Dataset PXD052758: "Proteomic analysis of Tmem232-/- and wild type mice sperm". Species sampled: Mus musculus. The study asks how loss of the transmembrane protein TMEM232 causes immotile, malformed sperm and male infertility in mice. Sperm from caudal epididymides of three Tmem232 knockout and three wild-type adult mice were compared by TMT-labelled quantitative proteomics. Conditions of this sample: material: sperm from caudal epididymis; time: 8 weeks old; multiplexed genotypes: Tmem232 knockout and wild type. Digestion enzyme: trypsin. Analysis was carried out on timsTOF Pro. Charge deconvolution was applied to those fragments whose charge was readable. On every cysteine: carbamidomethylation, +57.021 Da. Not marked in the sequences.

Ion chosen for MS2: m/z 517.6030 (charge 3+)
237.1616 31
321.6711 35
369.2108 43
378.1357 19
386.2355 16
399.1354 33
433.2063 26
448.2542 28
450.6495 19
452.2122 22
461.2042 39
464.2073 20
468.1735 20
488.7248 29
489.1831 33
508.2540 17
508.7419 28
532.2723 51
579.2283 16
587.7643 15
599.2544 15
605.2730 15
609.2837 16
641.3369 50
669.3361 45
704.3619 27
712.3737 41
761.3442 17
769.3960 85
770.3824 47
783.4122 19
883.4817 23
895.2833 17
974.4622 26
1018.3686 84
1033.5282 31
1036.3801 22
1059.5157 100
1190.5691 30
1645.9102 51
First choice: [Delta:H(2)C(2)]-VKDYHLGYGMTIK
Match probability: 0.90
PTMs: an acetaldehyde adduct on the N-terminus | Theoretical neutral mass: 1549.7963 Da | Precursor mass error: -5.9 ppm | Intensity explained: 39% | Species: Mus musculus
Assigned peaks: {"y6+": 712.3737, "y7+": 769.3960, "b3+": 369.2108, "b4+": 532.2723, "b5+": 669.3361, "b9+": 1059.5157, "b10+": 1190.5691, "y12-H2O++": 704.3619, "b2-NH3+": 237.1616, "a5+": 641.3369}